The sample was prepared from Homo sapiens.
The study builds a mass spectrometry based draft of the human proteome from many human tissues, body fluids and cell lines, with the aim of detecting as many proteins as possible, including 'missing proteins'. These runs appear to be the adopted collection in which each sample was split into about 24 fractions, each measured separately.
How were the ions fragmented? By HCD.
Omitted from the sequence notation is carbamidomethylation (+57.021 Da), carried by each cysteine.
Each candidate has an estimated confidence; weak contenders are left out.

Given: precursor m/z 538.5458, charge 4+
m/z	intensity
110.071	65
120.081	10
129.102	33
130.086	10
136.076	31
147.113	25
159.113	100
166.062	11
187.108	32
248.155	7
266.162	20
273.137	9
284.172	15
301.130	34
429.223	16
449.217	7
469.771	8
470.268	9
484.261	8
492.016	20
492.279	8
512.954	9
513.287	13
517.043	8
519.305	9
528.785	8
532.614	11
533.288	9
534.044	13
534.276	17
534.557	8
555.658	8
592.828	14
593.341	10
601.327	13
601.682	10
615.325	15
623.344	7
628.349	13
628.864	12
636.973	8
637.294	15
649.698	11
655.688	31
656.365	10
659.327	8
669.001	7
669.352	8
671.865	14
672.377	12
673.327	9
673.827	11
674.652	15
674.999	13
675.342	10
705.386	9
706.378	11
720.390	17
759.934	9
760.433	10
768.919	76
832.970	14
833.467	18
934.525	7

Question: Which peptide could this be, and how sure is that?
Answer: SVYHKPPSAFVEGGRGVVHK - probable, 90%

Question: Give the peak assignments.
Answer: immonium H 110.07, immonium F 120.08, y1-H2O 129.10, y1-NH3 130.09, immonium Y 136.08, y1 147.11, a2 159.11, b2 187.11, y2-H2O 266.16, internal YH-CO 273.14, y2 284.17, internal YH 301.13, internal YHK 429.22, y9^2+ 469.77, y9^2+ M+1 470.27, b9^2+ 484.26, y18^4+ 492.02, y15^3+ 512.95, y15^3+ M+1 513.29, y10^2+ 519.31, precursor-H2O^4+ 534.04, precursor-NH3^4+ 534.28, y11^2+ 592.83, y17^3+ 601.33, b5 615.33, b18^3+ 623.34, y12^2+ 628.35, y18^3+ 655.69, y13^2+ 671.87, y14^2+ 720.39, y15^2+ 768.92, y16^2+ 832.97, y16^2+ M+1 833.47